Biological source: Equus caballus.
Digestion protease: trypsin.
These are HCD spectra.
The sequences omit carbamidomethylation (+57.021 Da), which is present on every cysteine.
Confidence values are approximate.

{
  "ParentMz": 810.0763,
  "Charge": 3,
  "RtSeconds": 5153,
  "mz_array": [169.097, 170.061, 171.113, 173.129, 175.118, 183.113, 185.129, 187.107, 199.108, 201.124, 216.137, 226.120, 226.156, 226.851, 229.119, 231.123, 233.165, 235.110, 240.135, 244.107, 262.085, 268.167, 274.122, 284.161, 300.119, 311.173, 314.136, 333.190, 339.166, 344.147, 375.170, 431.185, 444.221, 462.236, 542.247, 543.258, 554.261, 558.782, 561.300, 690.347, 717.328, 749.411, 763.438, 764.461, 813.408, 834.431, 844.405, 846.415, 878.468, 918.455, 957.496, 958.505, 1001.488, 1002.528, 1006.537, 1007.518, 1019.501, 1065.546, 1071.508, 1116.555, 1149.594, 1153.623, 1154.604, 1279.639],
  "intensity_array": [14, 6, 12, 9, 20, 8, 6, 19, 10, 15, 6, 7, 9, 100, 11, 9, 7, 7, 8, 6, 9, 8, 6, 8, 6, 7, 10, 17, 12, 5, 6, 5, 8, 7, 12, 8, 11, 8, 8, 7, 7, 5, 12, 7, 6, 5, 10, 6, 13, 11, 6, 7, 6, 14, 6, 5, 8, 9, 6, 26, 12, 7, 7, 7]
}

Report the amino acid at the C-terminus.
Lysine (K).

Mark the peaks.
333.190,y2 +WK
462.236,y3 +E
690.347,y5 +DI
918.455,y7 +DI
1019.501,y8 +T
1116.555,y9 +P
558.782,y9++
1279.639,y10 +Y
187.107,b2 +VS
1002.528,b9
1149.594,b10 +F
813.408,b14++
444.221,y3-H2O
1001.488,y8-H2O
169.097,b2-H2O
268.167,b3-H2O
314.136,int. PTD
344.147,int. DID
375.170,int. TCL
542.247,int. PTDID
554.261,int. KDFY

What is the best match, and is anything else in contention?
#1 VSVTCLVKDFYPTDIDIEWK (very high, 99%)

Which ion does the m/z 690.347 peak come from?
m/z 690.347 corresponds to y5, i.e. the last 5 residues (DIEWK), charge 1+.

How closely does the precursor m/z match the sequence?
With a calculated m/z of 810.0750, the error comes to +1.6 ppm.

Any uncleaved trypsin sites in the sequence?
The peptide has 1, after K8.

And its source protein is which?
Ig-like domain-containing protein (H9GZT5), residues 338 to 357 (not unique: other genes encoding it, 2).